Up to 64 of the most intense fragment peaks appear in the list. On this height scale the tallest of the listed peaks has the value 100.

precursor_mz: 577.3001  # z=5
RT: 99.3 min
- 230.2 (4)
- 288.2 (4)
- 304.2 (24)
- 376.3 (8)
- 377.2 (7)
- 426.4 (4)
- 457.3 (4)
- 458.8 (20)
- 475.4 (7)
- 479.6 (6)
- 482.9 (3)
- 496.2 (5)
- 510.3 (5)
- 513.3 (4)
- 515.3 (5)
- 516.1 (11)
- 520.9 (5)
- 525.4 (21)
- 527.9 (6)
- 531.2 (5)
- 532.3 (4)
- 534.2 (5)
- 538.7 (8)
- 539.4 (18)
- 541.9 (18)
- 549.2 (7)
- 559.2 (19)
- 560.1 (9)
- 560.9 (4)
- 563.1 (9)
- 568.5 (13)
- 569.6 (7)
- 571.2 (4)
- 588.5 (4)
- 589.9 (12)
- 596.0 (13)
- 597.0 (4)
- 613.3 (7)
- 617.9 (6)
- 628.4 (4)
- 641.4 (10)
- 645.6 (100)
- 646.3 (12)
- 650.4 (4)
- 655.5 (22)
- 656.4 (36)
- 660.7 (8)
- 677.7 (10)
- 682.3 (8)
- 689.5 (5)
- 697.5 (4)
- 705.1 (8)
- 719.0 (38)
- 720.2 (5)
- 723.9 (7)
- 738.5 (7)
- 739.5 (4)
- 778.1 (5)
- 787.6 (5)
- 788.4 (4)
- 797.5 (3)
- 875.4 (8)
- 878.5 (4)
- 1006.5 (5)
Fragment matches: 304.2 -> y2, 458.8 -> y8(2+), 516.1 -> y9(2+), 589.9 -> y10(2+), 655.5 -> y11(2+), 723.9 -> y12(2+), 797.5 -> y13(2+), 538.7 -> b5(2+), 645.6 -> b7(2+), 719.0 -> b8(2+), 656.4 -> b12(3+), 646.3 -> y11-18(2+)
Sequence: (+229.16)-FQVDK(+229.16)VNFHMFDVGGQRDER (confident)
Error: -2.0 ppm; Backbone bonds with an ion: 8 of 19

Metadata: The sample comes from Homo sapiens. Conditions of this sample: fraction: 2. Peptides were generated by digestion with trypsin. The measurements used Orbitrap Fusion Lumos as the mass spectrometer and CID for fragmentation. Low-resolution MS/MS; allow 0.5 m/z on fragment masses.